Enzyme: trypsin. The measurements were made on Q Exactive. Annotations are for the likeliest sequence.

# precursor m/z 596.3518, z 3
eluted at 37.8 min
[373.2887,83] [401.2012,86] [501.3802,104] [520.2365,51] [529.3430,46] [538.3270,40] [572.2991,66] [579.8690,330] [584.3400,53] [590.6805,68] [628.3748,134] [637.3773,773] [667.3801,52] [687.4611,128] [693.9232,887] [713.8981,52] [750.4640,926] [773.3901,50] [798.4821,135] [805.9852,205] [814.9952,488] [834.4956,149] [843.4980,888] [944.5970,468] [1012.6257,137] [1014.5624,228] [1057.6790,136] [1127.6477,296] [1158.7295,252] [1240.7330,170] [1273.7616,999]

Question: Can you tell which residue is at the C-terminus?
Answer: K, that is, lysine.

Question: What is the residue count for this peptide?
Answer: The peptide has 15 residues.

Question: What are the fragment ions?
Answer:
501.38: y4
687.46: y5
944.60: y7
1057.68: y8
529.34: y8^2+
1158.73: y9
579.87: y9^2+
1273.76: y10
637.38: y10^2+
693.92: y11^2+
750.46: y12^2+
815.00: y13^2+
843.50: y14^2+
401.20: b4
628.37: y10-18^2+
805.99: y13-18^2+
834.50: y14-18^2+
590.68: parent-17^3+

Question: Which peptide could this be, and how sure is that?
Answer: TGELIDTIEKWKLLK
Confidence in the match: 0.99

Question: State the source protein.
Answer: Large ribosomal subunit protein uL24c (RPL24, P92959), residues 168 to 182 (shared; other genes: 2).